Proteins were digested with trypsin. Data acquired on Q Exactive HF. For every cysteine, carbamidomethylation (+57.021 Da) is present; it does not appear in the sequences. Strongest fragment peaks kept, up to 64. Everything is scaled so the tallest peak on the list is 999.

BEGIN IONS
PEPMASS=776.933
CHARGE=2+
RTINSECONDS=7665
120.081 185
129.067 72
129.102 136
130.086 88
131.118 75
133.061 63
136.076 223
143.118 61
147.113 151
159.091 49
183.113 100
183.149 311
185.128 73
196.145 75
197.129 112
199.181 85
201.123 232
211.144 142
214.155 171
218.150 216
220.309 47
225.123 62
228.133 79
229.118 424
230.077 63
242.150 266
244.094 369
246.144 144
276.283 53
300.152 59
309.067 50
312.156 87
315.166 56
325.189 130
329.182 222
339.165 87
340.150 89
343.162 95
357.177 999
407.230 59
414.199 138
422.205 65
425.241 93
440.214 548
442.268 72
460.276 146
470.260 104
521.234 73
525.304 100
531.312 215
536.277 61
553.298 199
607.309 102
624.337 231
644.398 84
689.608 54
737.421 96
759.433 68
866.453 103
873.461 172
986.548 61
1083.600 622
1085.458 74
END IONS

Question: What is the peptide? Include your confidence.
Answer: LDQLPINDIALEAK (confidence 99%)

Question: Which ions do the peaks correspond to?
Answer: 357.177 (b3) | 1083.600 (y10) | 440.214 (internal PIND) | 229.118 (b2) | 244.094 (internal DQ) | 183.149 (internal LP-CO) | 242.150 (internal QL) | 201.123 (a2) | 624.337 (internal PINDIA) | 329.182 (a3) | 218.150 (y2) | 531.312 (y5) | 553.298 (internal PINDI) | 873.461 (y8) | 214.155 (internal QL-CO) | 147.113 (y1) | 460.276 (y4) | 211.144 (internal LP) | 414.199 (internal NDIA) | 129.102 (y1-H2O) | 325.189 (internal PIN) | 470.260 (b4) | 343.162 (internal IND) | 340.150 (b3-NH3) | 130.086 (y1-NH3) | 339.165 (b3-H2O) | 644.398 (y6) | 228.133 (internal IN) | 185.128 (internal IA) | 442.268 (y4-H2O) | 759.433 (y7) | 230.077 (internal ND) | 986.548 (y9) | 300.152 (internal DIA)